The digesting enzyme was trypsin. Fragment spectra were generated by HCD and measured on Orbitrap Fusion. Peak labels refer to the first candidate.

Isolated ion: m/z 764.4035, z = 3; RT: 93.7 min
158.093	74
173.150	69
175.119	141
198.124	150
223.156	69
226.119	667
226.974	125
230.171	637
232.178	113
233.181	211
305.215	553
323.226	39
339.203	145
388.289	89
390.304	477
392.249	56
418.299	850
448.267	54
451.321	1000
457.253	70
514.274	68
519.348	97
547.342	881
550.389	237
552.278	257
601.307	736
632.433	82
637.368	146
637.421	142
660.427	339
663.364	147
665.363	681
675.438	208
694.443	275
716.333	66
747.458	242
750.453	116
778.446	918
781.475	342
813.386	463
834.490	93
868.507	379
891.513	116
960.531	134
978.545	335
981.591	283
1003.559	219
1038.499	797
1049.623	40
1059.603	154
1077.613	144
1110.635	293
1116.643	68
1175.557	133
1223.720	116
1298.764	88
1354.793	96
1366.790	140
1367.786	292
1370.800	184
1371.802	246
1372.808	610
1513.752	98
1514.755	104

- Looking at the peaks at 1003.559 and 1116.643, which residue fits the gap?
  gap=113.084; residue=leucine or isoleucine (L/I); residue mass=113.084

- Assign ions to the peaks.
  175.119 (y1 +R); 457.253 (y4 +PQG); 514.274 (y5 +G); 601.307 (y6 +S); 716.333 (y7 +D); 813.386 (y8 +P); 1038.499 (y10 +PQ); 1175.557 (y11 +H); 1513.752 (y14 +PQL); 392.249 (b1 +(+304.21)-S); 552.278 (b2 +C(+57.02)); 665.363 (b3 +L); 778.446 (b4 +L); 1003.559 (b6 +PQ); 1116.643 (b7 +L); 158.093 (y1-NH3); 637.368 (a3); 750.453 (a4); 339.203 (internal-LPQ); 305.215 (tag ion); 1514.755 (y14 iso1)

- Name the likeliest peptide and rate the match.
  (+304.21)-SC(+57.02)LLPQLHPQPDSGPQGR (high, 99%)

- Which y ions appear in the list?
  y1, y4, y5, y6, y7, y8, y10, y11 and y14.

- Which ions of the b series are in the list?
  b1, b2, b3, b4, b6 and b7.

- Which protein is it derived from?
  Geranylgeranyl transferase type-2 subunit alpha (Rabggta, Q08602), residues 185 to 202.